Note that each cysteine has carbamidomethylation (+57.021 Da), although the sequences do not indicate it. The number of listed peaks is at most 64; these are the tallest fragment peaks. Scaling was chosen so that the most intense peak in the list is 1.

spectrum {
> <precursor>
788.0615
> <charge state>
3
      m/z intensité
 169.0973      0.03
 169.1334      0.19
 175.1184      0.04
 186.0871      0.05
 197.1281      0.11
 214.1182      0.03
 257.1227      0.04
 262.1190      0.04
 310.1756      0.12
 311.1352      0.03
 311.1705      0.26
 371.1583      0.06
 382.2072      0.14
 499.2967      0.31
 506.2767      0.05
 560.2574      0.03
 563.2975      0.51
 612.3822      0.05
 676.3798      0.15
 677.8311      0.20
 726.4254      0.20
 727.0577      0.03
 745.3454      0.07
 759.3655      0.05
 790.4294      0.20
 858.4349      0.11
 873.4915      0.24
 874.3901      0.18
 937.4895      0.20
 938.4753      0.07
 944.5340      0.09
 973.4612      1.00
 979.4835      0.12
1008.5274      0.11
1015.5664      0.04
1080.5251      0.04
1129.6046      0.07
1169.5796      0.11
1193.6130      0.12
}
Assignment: VPGTDFQLDPVNAAFNIGAM[+15.9949]IR
Posterior probability: 0.90
Modified residues: oxidation on M20
Calculated monoisotopic mass: 2361.1787 Da
Precursor mass error: -6.8 ppm
Matched intensity: 85%
Backbone bonds with an ion: 12 of 21
From protein: 2-methylcitrate dehydratase (BJF96_g2547, A0A444RX95)
Position in protein: 142-163
Precursor neutral mass: 2361.163 Da
Fragment matches: 175.1184: y1, 506.2767: y4, 563.2975: y5, 676.3798: y6, 790.4294: y7, 937.4895: y8, 1008.5274: y9, 1193.6130: y11, 197.1281: b2, 745.3454: b7, 858.4349: b8, 973.4612: b9, 1169.5796: b11, 499.2967: y5-CH4SO, 612.3822: y6-CH4SO, 726.4254: y7-CH4SO, 873.4915: y8-CH4SO, 944.5340: y9-CH4SO, 1015.5664: y10-CH4SO, 1129.6046: y11-CH4SO, 938.4753: y17-NH3 2+, 169.1334: a2, 186.0871: internal NA, 214.1182: internal VN, 257.1227: internal NAA, 262.1190: internal FN, 311.1705: internal PVN, 371.1583: internal PGTD, 382.2072: internal PVNA

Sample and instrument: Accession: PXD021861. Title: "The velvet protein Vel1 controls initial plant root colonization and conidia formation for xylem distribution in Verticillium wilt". Sample from Verticillium dahliae JR2. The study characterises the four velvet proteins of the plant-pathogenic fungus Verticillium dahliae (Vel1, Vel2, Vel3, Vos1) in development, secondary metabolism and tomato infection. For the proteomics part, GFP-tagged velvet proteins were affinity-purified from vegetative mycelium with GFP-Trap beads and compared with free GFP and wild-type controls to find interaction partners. Recorded for this sample: strain: JR2; material: mycelium; medium: potato dextrose medium; time: 72 h growth; extract: GFP-Trap affinity pull-down. Peptides were produced with trypsin as the protease. Mass spectrometer used: Q Exactive HF. Multiply charged fragments may be listed at their singly charged m/z, since the data were charge-deconvoluted.